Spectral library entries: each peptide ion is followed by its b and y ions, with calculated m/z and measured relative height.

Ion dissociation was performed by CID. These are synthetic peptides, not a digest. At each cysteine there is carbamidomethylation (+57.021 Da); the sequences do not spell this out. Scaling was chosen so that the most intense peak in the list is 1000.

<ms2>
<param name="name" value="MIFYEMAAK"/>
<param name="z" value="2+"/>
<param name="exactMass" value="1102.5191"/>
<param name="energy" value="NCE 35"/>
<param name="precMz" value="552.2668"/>
<mz>218.150 245.132 275.139 289.187 392.200 420.228 430.205 486.747 684.306 712.333 815.347 859.402 886.384 957.421 972.486</mz>
<y>26 196 1 12 56 28 53 13 19 165 10 1000 18 17 54</y>
<label>"y2" "b2" "y5++" "y3" "b3" "y4" "y7++" "y8++" "b5" "y6" "b6" "y7" "b7" "b8" "y8"</label>
</ms2>

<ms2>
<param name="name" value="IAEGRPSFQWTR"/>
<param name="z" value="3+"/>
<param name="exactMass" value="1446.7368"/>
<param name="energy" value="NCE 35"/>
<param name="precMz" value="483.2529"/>
<mz>175.119 185.128 231.627 264.150 276.167 295.656 314.171 356.193 369.190 371.193 429.727 461.233 462.246 493.756 527.294 567.794 586.796 590.305 624.346 632.315 637.320 667.834 711.378 737.373 824.405 858.447 921.458 986.505</mz>
<y>1 66 1 1 2 1 10 1 3 1 5 10 16 9 2 140 1 6 7 1000 1 423 1 2 1 1 2 1</y>
<label>"y1" "b2" "y3++" "b5++" "y2" "y4++" "b3" "b7++" "y5++" "b4" "b8++" "y7++" "y3" "b9++" "b5" "y9++" "b10++" "y4" "b6" "y10++" "b11++" "y11++" "b7" "y5" "y6" "b8" "y7" "b9"</label>
</ms2>

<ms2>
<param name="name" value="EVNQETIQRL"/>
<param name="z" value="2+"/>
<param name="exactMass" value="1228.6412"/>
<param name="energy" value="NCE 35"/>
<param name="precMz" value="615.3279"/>
<mz>229.118 288.203 343.161 380.222 416.262 444.251 471.220 501.272 529.346 549.781 550.807 600.262 630.393 701.310 759.436 814.394 887.495 942.453 1001.537 1098.554 1100.606</mz>
<y>110 635 60 27 764 33 44 567 430 1000 69 195 543 84 306 114 111 154 205 20 6</y>
<label>"b2" "y2" "b3" "y6++" "y3" "y7++" "b4" "y8++" "y4" "b9++" "y9++" "b5" "y5" "b6" "y6" "b7" "y7" "b8" "y8" "b9" "y9"</label>
</ms2>

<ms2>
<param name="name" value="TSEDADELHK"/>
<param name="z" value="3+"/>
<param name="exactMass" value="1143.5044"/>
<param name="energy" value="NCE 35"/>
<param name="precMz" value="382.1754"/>
<mz>142.589 147.113 189.087 199.132 263.653 284.172 318.130 321.166 356.685 397.256 414.198 433.157 478.720 499.707 504.194 522.236 526.298 619.221 641.325 712.362 748.263 827.389 861.347</mz>
<y>1 42 234 28 166 29 11 74 354 35 191 62 951 55 18 1000 35 39 37 30 4 32 1</y>
<label>"y2++" "y1" "b2" "y3++" "y4++" "y2" "b3" "y5++" "y6++" "y3" "y7++" "b4" "y8++" "b9++" "b5" "y9++" "y4" "b6" "y5" "y6" "b7" "y7" "b8"</label>
</ms2>

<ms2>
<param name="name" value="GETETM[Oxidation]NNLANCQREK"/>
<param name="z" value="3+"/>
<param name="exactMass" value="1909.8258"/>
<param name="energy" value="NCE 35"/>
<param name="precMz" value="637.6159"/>
<mz>187.071 276.155 280.661 288.119 360.677 417.162 417.698 432.257 453.217 509.759 518.209 560.315 566.780 623.802 665.245 697.319 720.346 747.843 779.288 812.364 818.346 834.389 862.888 882.867 893.331 905.426 927.409 1006.415 1018.510 1077.452 1132.553 1191.495 1246.596</mz>
<y>25 1 1 33 5 49 49 3 25 20 19 5 34 101 16 107 4 429 7 569 5 6 1000 12 3 5 1 6 1 4 1 1 1</y>
<label>"b2" "y2" "y4++" "b3" "y5++" "b4" "y6++" "y3" "y7++" "y8++" "b5" "y4" "y9++" "y10++" "b6" "y11++" "y5" "y12++" "b7" "y13++" "b14++" "y6" "y14++" "b15++" "b8" "y7" "y15++" "b9" "y8" "b10" "y9" "b11" "y10"</label>
</ms2>

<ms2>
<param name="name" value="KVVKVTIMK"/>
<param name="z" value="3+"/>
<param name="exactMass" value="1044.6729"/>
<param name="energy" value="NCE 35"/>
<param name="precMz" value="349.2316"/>
<mz>147.113 196.122 228.171 246.646 278.153 296.180 327.239 328.229 360.228 384.771 391.237 409.762 455.334 459.296 492.285 554.402 591.353 655.450 719.448 768.534 818.517</mz>
<y>217 2 80 67 126 280 118 103 87 20 165 491 139 1000 317 26 94 7 56 6 3</y>
<label>"y1" "y3++" "b2" "y4++" "y2" "y5++" "b3" "b6++" "y6++" "b7++" "y3" "y7++" "b4" "y8++" "y4" "b5" "y5" "b6" "y6" "b7" "y7"</label>
</ms2>